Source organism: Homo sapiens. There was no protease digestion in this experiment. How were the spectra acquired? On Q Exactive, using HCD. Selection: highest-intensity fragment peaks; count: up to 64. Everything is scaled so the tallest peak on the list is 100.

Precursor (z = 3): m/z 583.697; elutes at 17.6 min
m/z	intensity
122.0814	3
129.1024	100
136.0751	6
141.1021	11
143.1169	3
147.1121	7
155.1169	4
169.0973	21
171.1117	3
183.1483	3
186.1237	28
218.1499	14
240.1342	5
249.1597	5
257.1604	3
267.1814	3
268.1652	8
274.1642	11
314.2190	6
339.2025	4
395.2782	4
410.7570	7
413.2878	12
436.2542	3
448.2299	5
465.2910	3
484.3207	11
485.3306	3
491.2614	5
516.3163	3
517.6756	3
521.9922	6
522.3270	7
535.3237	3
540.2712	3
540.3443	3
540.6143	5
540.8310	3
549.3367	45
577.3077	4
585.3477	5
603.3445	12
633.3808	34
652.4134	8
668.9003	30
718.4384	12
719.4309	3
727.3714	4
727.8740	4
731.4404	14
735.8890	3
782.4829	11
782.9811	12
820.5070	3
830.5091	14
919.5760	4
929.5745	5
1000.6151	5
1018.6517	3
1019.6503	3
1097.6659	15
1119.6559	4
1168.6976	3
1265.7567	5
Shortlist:
1. GKKVAPAPAVVKKQEAK (prob. 99%)
Modified residues: none; Theoretical neutral mass: 1748.0672 Da
Peaks accounted for: 147.1121 y1 | 218.1499 y2 | 603.3445 y5 | 731.4404 y6 | 830.5091 y7 | 929.5745 y8 | 465.2910 y8++ | 1000.6151 y9 | 1097.6659 y10 | 549.3367 y10++ | 1168.6976 y11 | 1265.7567 y12 | 633.3808 y12++ | 668.9003 y13++ | 718.4384 y14++ | 782.4829 y15++ | 521.9922 y15+++ | 186.1237 b2 | 314.2190 b3 | 413.2878 b4 | 484.3207 b5 | 652.4134 b7 | 820.5070 b9 | 410.7570 b9++ | 919.5760 b10 | 1018.6517 b11 | 129.1024 y1-H2O | 540.8310 y10-NH3++ | 169.0973 b2-NH3 | 395.2782 b4-H2O | 143.1169 int VA-CO | 171.1117 int VA | 240.1342 int APA | 257.1604 int KQ | 268.1652 int VAP | 339.2025 int VAPA | 436.2542 int PAPAV | 535.3237 int PAPAVV | 522.3270 y15+++ iso1 | 782.9811 y15++ iso1 | 1019.6503 b11 iso1